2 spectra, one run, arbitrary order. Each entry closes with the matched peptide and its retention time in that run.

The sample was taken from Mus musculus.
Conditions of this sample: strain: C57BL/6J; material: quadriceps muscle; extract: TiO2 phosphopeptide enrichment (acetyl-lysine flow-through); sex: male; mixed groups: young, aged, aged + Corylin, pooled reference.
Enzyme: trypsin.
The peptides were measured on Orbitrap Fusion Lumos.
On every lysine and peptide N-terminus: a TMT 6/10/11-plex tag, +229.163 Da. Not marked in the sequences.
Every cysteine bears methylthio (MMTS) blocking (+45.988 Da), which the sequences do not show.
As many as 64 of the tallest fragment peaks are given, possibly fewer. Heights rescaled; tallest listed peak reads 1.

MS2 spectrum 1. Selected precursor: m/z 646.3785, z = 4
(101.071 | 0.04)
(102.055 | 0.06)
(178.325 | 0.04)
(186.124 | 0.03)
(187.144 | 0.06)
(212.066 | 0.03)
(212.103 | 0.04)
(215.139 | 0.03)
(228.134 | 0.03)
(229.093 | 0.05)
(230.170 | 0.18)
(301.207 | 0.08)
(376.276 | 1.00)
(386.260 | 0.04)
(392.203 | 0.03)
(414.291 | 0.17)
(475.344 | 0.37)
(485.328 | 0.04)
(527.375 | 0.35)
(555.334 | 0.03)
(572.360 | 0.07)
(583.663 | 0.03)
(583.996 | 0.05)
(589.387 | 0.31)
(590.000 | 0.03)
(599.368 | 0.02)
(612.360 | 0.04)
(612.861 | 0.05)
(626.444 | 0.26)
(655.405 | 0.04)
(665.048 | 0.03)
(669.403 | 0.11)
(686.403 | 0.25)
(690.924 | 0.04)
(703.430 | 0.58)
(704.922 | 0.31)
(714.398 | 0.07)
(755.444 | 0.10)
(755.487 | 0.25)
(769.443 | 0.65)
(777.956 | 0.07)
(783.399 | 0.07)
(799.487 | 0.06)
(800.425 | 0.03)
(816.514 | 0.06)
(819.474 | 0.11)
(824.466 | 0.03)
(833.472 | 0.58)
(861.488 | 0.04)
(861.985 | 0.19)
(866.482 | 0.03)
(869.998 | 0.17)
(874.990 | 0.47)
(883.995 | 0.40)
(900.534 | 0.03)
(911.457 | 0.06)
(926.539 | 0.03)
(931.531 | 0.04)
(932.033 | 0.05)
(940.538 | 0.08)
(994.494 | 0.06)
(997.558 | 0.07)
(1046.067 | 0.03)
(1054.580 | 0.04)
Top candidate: ALIVEPSRELAEQTLNNVK
Est. probability: 0.99
Fragment matches: 101.071 (immonium Q), 102.055 (immonium E), 187.144 (TL-CO internal), 215.139 (TL internal), 228.134 (LN internal), 229.093 (NN internal), 230.170 (intact tag), 301.207 (b1), 376.276 (y1), 414.291 (b2), 475.344 (y2), 527.375 (b3), 572.360 (y3-NH3), 589.387 (y3), 612.861 (b9²⁺), 626.444 (b4), 669.403 (b10²⁺), 686.403 (y4-NH3), 703.430 (y4), 704.922 (b11²⁺), 755.487 (b5), 769.443 (b12²⁺), 799.487 (y5-NH3), 816.514 (y5), 824.466 (b13-H2O²⁺), 833.472 (b13²⁺), 874.990 (b14-H2O²⁺), 883.995 (b14²⁺), 900.534 (y6-NH3), 931.531 (b15-H2O²⁺), 932.033 (b15-NH3²⁺), 940.538 (b15²⁺), 997.558 (b16²⁺), 1046.067 (b17-NH3²⁺), 1054.580 (b17²⁺)
RT: 66.2 min

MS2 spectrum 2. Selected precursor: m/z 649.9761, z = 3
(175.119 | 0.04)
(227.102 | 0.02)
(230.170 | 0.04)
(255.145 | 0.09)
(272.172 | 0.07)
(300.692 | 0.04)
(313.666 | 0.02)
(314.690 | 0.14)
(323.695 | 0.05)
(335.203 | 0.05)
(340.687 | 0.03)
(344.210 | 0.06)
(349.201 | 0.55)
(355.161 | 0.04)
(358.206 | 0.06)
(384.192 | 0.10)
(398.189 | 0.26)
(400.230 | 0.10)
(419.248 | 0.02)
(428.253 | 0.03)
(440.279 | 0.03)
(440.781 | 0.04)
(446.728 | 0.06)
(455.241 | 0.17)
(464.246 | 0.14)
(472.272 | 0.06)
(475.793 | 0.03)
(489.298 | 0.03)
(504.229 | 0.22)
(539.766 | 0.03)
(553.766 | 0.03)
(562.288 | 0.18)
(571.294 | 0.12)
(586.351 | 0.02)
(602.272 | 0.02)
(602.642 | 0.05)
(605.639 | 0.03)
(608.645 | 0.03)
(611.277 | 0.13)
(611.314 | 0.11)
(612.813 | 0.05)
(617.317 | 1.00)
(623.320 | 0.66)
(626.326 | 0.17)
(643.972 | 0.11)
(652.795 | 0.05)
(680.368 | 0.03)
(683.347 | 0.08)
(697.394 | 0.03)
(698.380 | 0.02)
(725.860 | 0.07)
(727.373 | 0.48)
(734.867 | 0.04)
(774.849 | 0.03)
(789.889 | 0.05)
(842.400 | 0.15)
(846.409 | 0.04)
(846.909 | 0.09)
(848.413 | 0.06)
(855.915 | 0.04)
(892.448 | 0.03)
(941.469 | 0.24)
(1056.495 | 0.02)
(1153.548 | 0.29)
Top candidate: GGQRS(+79.97)PDVDTPEQPR
Est. probability: 0.99
Fragment matches: 175.119 (y1), 227.102 (PE internal), 230.170 (intact tag), 255.145 (y2-NH3), 272.172 (y2), 313.666 (y5²⁺), 314.690 (b4²⁺), 344.210 (b2), 349.201 (b5-H3PO4²⁺), 355.161 (PEQ internal), 398.189 (b5²⁺), 400.230 (y3), 455.241 (b3-NH3), 472.272 (b3), 504.229 (b7²⁺), 553.766 (b8²⁺), 562.288 (b9-H3PO4²⁺), 602.272 (b9-H2O²⁺), 611.277 (b9²⁺), 612.813 (b10-H3PO4²⁺), 617.317 (precursor-H3PO4³⁺), 626.326 (y5), 643.972 (precursor-H2O³⁺), 652.795 (b10-H2O²⁺), 697.394 (b5-H3PO4), 725.860 (b12-H3PO4²⁺), 727.373 (y6), 774.849 (b12²⁺), 789.889 (b13-H3PO4²⁺), 842.400 (y7), 941.469 (y8), 1056.495 (y9), 1153.548 (y10)
RT: 19.7 min